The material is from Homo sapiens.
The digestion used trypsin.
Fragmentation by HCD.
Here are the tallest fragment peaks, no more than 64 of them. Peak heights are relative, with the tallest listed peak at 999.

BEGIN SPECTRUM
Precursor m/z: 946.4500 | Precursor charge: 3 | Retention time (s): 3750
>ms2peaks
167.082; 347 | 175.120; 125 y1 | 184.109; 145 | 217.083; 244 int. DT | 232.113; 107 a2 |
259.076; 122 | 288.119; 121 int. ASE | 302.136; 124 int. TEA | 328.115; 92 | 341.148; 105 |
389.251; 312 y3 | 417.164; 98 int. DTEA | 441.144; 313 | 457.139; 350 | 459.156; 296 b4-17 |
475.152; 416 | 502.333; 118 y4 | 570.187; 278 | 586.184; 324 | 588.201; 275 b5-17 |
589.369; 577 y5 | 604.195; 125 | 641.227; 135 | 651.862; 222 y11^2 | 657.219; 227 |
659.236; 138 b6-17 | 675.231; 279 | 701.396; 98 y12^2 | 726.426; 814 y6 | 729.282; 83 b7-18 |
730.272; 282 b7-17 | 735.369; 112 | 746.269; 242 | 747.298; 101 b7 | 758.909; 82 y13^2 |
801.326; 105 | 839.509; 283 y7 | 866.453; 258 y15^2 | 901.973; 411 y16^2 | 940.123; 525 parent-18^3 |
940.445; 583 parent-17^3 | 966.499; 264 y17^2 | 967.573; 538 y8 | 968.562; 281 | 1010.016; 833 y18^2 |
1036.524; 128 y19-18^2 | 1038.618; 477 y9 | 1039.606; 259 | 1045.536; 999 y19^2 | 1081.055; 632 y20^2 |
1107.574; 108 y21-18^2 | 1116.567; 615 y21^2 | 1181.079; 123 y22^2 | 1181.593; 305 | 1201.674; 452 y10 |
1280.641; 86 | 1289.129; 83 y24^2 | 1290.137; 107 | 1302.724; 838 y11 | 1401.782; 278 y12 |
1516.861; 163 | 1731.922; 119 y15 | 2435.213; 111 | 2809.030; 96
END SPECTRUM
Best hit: QMDTEAAASEASQDVTYAQLHSLTLR via the M+1 peak [low]; Q[+0.9840]MDTEAAASEASQDVTYAQLHSLTLR [low]
A deamidated peptide is hard to tell from a heavier isotope of the unmodified one.
Measured neutral mass: 2836.328 Da (M+1 peak)